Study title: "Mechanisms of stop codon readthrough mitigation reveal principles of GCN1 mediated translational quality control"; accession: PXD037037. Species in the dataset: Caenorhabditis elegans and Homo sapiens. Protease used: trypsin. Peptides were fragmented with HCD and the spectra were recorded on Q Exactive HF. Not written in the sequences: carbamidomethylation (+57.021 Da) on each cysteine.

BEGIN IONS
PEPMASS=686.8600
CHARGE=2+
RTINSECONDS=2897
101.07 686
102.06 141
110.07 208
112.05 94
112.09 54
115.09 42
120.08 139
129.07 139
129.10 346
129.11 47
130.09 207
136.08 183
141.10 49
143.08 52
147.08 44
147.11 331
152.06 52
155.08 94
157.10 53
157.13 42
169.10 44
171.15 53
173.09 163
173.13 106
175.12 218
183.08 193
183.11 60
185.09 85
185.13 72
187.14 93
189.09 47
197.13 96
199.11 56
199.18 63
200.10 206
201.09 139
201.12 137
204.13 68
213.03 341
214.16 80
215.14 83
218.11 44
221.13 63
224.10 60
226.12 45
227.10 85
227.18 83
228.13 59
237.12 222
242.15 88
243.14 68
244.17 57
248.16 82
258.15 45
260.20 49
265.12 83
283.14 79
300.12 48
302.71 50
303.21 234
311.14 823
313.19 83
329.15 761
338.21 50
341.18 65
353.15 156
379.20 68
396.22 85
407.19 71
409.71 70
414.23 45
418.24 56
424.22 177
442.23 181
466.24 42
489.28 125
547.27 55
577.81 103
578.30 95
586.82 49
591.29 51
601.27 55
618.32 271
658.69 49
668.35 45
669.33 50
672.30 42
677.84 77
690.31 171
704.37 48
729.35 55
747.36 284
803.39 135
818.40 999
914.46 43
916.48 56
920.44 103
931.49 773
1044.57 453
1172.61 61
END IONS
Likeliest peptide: EAQLLAEEADRK
Estimated confidence: 0.99
Close rivals: n/a
Molecular formula: C57H97N17O22; Explained intensity: 63%; Measured neutral mass: 1371.705 Da; Order not shown by the fragments: E1-A2
Peak labels:
mz,ion
101.07,Q immonium
102.06,a1
112.09,R-17 immonium
129.10,y1-18
129.11,R immonium
130.09,y1-17
147.11,y1
157.13,internal LA-28
173.09,a2
183.08,b2-18
185.13,internal LA
199.18,internal LL-28
200.10,internal AQ
201.09,b2
214.16,internal QL-28
227.18,internal LL
242.15,internal QL
303.21,y2
311.14,b3-18
313.19,internal AQL
329.15,b3
409.71,y7^2+
414.23,a4
418.24,y3
424.22,b4-18
442.23,b4
466.24,y8^2+
489.28,y4
577.81,y10-18^2+
578.30,y10-17^2+
586.82,y10^2+
618.32,y5
677.84,prec-18^2+
729.35,y6-18
747.36,y6
818.40,y7
914.46,y8-17
931.49,y8
1044.57,y9